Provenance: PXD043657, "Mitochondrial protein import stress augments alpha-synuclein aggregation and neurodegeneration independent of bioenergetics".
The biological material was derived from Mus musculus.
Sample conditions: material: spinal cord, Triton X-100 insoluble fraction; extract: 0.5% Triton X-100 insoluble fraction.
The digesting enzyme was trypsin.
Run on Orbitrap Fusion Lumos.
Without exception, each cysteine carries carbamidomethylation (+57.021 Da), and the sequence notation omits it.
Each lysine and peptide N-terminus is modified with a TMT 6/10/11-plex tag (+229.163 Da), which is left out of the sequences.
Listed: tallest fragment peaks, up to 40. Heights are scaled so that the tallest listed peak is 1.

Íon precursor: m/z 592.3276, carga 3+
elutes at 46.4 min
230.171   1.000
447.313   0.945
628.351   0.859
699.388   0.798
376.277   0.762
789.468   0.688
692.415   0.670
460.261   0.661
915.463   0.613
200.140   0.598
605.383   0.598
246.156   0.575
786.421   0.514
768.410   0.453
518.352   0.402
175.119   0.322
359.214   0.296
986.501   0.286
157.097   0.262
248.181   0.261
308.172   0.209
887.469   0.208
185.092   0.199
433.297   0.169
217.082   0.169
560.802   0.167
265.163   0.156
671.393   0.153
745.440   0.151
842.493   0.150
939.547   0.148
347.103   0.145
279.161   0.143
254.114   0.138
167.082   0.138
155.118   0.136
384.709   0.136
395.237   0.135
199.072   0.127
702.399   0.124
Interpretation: ETPAASEAPSSAAK [99%]
Modified residues: only the fixed ones | Formula: C70[13C]8H129N17[15N]2O27 | Matched intensity: 76% | Protein match: Brain acid soluble protein 1 (Basp1, Q91XV3) | Protein positions: 182-195 | Protein's organism: Mus musculus | Order not shown by the fragments: P3-A4
Labelled peaks:
157.10 → PS-28 internal
167.08 → PS-18 internal
185.09 → PS internal
199.07 → SE-18 internal
217.08 → SE internal
230.17 → whole tag
359.21 → b1
376.28 → y1
395.24 → y6^2
447.31 → y2
460.26 → b2
518.35 → y3
605.38 → y4
628.35 → b4
671.39 → a5
692.42 → y5
699.39 → b5
768.41 → b6-18
786.42 → b6
789.47 → y6
842.49 → y7-18
887.47 → a7
915.46 → b7
986.50 → b8